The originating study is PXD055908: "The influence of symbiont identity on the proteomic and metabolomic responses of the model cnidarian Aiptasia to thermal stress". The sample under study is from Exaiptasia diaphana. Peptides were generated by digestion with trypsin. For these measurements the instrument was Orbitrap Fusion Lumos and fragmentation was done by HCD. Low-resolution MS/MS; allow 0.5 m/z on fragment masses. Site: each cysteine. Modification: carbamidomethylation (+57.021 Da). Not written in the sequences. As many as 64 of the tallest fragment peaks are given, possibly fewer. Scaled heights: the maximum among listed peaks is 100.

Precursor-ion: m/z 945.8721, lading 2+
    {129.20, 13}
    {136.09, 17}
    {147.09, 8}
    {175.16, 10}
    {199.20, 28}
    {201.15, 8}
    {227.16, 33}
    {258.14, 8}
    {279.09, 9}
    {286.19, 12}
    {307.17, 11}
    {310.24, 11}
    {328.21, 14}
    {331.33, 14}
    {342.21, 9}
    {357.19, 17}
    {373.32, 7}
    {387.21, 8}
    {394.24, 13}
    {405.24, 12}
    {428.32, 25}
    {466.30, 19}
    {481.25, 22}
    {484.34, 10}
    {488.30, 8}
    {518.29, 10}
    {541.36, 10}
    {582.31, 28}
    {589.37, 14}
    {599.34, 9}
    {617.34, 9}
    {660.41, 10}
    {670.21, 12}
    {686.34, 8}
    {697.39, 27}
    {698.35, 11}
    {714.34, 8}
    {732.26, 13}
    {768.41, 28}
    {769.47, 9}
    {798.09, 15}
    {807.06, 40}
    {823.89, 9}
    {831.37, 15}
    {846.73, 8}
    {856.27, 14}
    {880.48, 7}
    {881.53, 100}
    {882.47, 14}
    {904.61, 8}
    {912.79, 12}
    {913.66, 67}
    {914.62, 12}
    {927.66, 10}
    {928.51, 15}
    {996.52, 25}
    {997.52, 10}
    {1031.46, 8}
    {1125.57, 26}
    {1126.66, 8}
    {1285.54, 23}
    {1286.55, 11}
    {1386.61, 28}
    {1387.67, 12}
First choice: YDPETCEDLADTSSCK (99%)
Mods: only the fixed ones
Error: +0.1 ppm
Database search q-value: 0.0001
Precursor neutral mass: 1889.730 Da
Interpreted peaks:
y1-H2O 129.20
y1 147.09
b2 279.09
y2 307.17
y3 394.24
y4 481.25
b4-NH3 488.30
y5 582.31
y6 697.39
y6 isotope 698.35
y7 768.41
y7 isotope 769.47
y14++ 807.06
y8 881.53
y8 isotope 882.47
y9 996.52
y9 isotope 997.52
y10 1125.57
y10 isotope 1126.66
y11 1285.54
y11 isotope 1286.55
y12 1386.61
y12 isotope 1387.67